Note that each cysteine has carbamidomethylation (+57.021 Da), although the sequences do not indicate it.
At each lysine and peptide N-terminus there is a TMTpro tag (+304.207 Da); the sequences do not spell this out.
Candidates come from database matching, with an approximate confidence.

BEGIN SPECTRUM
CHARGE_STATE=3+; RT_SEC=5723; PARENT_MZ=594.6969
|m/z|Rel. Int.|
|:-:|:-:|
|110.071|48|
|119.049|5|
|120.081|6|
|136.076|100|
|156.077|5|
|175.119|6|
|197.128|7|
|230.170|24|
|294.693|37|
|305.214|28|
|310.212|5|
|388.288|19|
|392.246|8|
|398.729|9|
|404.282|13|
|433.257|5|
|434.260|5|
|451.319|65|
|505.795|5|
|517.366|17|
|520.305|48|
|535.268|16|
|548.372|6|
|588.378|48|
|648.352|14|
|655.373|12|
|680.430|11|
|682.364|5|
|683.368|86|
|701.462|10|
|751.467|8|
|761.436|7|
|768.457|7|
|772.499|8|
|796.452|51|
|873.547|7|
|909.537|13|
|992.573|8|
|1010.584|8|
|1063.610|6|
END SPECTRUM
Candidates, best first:
1. SQYLLTAIHK (almost certain, 99%)
Mods: only the fixed ones
Molecular formula: C70[13C]14H138N16[15N]4O21
Error: -0.4 ppm
Measured neutral mass: 1781.069 Da
Assigned peaks: y1 451.319 | y2 588.378 | y2++ 294.693 | y3 701.462 | y4 772.499 | y5 873.547 | b1 392.246 | b2 520.305 | b3 683.368 | b4 796.452 | b5 909.537 | b6 1010.584 | b6-H2O 992.573 | b7-H2O 1063.610 | a3 655.373 | a4 768.457 | imm H 110.071 | imm Y 136.076 | tag ion 305.214

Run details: Sample: Homo sapiens. The protease here was trypsin. How were the spectra acquired? On Orbitrap Exploris 480, using HCD.